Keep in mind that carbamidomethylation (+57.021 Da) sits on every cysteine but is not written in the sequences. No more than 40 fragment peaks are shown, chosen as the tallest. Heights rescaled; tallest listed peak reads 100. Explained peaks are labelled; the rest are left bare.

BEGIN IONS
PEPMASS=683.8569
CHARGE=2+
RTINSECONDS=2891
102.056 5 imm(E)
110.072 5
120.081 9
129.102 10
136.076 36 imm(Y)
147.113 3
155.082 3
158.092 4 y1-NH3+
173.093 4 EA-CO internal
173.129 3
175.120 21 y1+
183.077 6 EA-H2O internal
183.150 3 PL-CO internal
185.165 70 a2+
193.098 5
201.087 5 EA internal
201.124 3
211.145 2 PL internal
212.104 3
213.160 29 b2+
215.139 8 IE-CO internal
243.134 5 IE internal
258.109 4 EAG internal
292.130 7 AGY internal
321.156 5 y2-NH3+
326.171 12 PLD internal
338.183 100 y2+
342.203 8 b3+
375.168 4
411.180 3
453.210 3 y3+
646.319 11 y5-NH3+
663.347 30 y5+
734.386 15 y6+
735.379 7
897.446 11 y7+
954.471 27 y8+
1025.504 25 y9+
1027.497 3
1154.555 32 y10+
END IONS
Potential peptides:
  VIEAGYAPLDYR | confident, 99%
Modifications: none | Formula: C63H95N15O19 | Mass error: +4.7 ppm | Bonds covered: 9 of 11 | Measured neutral mass: 1365.699 Da

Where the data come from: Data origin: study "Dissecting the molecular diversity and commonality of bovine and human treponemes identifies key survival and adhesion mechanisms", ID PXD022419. The sample: material: cell pellet. Proteolysis was carried out with trypsin. Measured on Q Exactive.